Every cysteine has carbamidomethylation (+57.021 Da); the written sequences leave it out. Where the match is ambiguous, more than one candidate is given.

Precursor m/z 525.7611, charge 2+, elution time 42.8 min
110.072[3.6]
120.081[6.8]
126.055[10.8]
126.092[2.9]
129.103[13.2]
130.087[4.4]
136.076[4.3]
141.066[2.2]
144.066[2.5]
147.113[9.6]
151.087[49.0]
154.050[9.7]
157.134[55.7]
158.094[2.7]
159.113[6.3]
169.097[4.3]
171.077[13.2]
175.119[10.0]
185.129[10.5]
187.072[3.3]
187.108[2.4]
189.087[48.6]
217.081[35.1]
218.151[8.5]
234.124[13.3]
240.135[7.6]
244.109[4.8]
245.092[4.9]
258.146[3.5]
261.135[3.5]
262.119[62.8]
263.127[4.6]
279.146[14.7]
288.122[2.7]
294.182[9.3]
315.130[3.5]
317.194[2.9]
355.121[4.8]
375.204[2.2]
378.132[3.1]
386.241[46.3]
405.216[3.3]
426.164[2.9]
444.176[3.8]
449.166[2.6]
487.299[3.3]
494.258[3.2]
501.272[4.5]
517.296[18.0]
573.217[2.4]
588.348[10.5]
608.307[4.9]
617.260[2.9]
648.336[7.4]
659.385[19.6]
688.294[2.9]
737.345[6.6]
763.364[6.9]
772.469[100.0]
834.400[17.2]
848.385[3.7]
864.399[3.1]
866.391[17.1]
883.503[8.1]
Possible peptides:
- AIEENAEFK 0.99
Modifications: none
Formula: C46H71N11O17
Calculated monoisotopic mass: 1049.5029 Da
Share of listed intensity explained: 19%
Bond coverage: 6 of 8
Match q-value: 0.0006
Source protein: Serine hydroxymethyltransferase (692975, Q2F5L3)
Species: Bombyx mori
Peak labels:
147.113  y1 +K
294.182  y2 +F
494.258  y4 +AE
608.307  y5 +N
737.345  y6 +E
866.391  y7 +E
185.129  b2 +AI
129.103  y1-H2O
130.087  y1-NH3
405.216  y3-H2O
848.385  y7-H2O
157.134  a2
120.081  imm. F

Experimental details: The biological material was derived from Bombyx mori. Experimental condition: material: whole animal; time: pupa, day 3 post-pupation; stage: pupa. Cleavage enzyme: trypsin. These are HCD spectra acquired on Orbitrap Exploris 480.